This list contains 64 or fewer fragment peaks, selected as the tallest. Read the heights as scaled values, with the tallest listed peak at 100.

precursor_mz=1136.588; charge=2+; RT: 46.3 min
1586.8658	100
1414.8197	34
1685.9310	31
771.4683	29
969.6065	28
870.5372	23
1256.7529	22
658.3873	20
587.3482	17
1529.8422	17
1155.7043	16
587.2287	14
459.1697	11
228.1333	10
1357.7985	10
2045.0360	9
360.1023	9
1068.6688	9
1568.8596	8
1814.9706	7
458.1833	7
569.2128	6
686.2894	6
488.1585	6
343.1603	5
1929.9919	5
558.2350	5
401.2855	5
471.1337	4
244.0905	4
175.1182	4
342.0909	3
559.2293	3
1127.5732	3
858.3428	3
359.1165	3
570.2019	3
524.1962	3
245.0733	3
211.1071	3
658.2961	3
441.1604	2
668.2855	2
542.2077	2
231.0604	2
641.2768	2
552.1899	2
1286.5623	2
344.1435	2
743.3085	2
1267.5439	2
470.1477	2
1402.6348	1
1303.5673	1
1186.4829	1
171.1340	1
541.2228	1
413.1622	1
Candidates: {"VQDDEVGDGTTSVVVLAGELLR": "very high, 99%"}
Theoretical neutral mass: 2271.1594 Da | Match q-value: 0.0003 | Species: Arabidopsis thaliana
Fragment assignments: 175.1182 (y1), 211.1071 (b2-NH3), 228.1333 (b2), 231.0604 (int(DD)), 244.0905 (int(QD)), 245.0733 (int(DE)), 342.0909 (int(DDE-H2O)), 343.1603 (b3), 344.1435 (int(DEV)), 359.1165 (int(QDD)), 360.1023 (int(DDE)), 401.2855 (y3), 441.1604 (b4-NH3), 458.1833 (b4), 459.1697 (int(DDEV)), 488.1585 (int(QDDE)), 559.2293 (a5), 569.2128 (b5-H2O), 570.2019 (b5-NH3), 587.2287 (b5), 587.3482 (y5), 658.3873 (y6), 668.2855 (b6-H2O), 686.2894 (b6), 743.3085 (b7), 771.4683 (y7), 858.3428 (b8), 870.5372 (y8), 969.6065 (y9), 1068.6688 (y10), 1127.5732 (precursor-H2O 2+), 1155.7043 (y11), 1186.4829 (b12-H2O), 1256.7529 (y12), 1303.5673 (b13), 1357.7985 (y13), 1402.6348 (b14), 1414.8197 (y14), 1529.8422 (y15), 1568.8596 (y16-H2O), 1586.8658 (y16), 1685.9310 (y17), 1814.9706 (y18), 1929.9919 (y19), 2045.0360 (y20)

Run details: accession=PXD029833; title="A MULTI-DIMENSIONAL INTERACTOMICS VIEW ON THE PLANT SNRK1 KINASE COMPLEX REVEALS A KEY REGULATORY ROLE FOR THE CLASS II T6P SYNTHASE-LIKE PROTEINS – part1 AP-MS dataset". The sample analysed here came from Arabidopsis thaliana. Protease: trypsin.